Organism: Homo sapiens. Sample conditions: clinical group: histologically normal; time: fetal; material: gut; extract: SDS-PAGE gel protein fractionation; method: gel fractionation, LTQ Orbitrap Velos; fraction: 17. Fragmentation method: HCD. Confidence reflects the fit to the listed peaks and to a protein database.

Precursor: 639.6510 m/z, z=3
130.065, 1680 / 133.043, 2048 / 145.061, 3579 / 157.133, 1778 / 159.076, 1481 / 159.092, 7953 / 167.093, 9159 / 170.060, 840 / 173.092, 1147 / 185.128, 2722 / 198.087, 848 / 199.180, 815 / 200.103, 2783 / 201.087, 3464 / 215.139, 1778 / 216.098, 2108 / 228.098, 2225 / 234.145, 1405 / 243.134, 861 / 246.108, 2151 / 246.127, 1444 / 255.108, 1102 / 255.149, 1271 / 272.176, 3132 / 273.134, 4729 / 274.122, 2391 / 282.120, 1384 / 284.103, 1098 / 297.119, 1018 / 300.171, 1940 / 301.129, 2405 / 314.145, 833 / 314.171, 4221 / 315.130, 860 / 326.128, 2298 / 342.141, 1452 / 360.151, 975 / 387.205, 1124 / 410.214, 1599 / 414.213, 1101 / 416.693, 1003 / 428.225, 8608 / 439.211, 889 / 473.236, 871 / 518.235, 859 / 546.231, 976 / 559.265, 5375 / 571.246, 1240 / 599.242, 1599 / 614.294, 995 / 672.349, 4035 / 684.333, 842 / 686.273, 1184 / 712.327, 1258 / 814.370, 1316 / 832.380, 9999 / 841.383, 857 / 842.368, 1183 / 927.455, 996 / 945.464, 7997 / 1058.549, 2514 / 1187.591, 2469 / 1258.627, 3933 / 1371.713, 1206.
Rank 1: SGTNWLAEILC(cam)LMHSKG 99%
Monoisotopic mass: 1915.9284 Da | Explained intensity: 77% | Bond coverage: 12 of 16 | Taxon: Homo sapiens | Measured neutral mass: 1915.931 Da | Order not fixed by the main ion series: S1-G2, H14-G17
Peak labels: C(cam) immonium at 133.043, b2 at 145.061, int. LA-CO at 157.133, int. GT at 159.076, W immonium at 159.092, int. AE-CO at 173.092, int. LA at 185.128, int. TN-H2O at 198.087, int. AE at 201.087, int. EI-CO at 215.139, int. TN at 216.098, b3-H2O at 228.098, int. EI at 243.134, b3 at 246.108, int. LC(cam)-CO at 246.127, int. WL-CO at 272.176, int. NW-CO at 273.134, int. LC(cam) at 274.122, int. WL at 300.171, int. NW at 301.129, int. LAE at 314.171, b4-H2O at 342.141, b4 at 360.151, int. ILC(cam) at 387.205, y4-H2O at 410.214, int. NWL at 414.213, y7++ at 416.693, y4 at 428.225, y8++ at 473.236, a5 at 518.235, b5 at 546.231, y5 at 559.265, y6 at 672.349, y7-H2O at 814.370, y7 at 832.380, b8-H2O at 841.383, b8-NH3 at 842.368, y8-H2O at 927.455, y8 at 945.464, y9 at 1058.549, y10 at 1187.591, y11 at 1258.627, y12 at 1371.713